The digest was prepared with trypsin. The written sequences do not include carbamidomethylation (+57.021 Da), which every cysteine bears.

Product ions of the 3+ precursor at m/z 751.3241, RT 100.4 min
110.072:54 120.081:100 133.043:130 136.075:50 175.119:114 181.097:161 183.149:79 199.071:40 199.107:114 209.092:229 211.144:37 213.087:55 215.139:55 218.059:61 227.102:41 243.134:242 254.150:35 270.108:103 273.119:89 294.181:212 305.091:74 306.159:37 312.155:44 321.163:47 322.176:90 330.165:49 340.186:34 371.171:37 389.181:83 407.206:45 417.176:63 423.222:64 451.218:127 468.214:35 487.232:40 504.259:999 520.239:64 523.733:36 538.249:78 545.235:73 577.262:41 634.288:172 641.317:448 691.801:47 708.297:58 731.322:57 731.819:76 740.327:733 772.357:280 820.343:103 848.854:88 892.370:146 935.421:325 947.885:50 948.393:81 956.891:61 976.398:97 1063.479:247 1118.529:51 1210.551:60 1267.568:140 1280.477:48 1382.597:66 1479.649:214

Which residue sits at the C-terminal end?
Arginine [R].

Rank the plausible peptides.
EPIESGCPDGFQYMHPTMR
Certainty: secure
Lower-ranked matches: none in contention

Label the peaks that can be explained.
110.072 imm H; 120.081 imm F; 133.043 imm C(cam); 136.075 imm Y; 175.119 y1; 183.149 int(PI-CO); 199.107 a2; 209.092 b2-H2O; 211.144 int(PI); 213.087 int(PD); 215.139 int(IE-CO); 218.059 int(GC); 227.102 b2; 243.134 int(IE); 270.108 int(PDG); 305.091 int(SGC); 306.159 y2; 312.155 y5-H2O++; 321.163 y5++; 322.176 b3-H2O; 330.165 int(IES); 340.186 b3; 407.206 y3; 417.176 int(PDGF); 451.218 b4-H2O; 468.214 y7++; 487.232 y4-NH3; 504.259 y4; 523.733 y8-NH3++; 538.249 b5-H2O; 545.235 int(PDGFQ); 634.288 y10++; 641.317 y5; 691.801 y11++; 708.297 int(PDGFQY); 731.322 y12-H2O++; 731.819 y12-NH3++; 740.327 y12++; 772.357 y6; 820.343 y13++; 848.854 y14++; 892.370 y15++; 935.421 y7; 947.885 y16-H2O++; 948.393 y16-H2O++ M+1; 956.891 y16++; 1063.479 y8; 1210.551 y9; 1267.568 y10; 1382.597 y11; 1479.649 y12

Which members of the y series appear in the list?
y1, y2, y3, y4, y5, y6, y7, y8, y9, y10, y11, y12, y13, y14, y15 and y16.

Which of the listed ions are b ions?
b2 and b3.

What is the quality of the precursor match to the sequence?
Taking 751.3238 as the calculated m/z, the error equals +0.4 ppm.

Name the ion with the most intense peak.
The signal at m/z 504.259 is annotated y4: the last 4 residues (PTMR), charge 1+.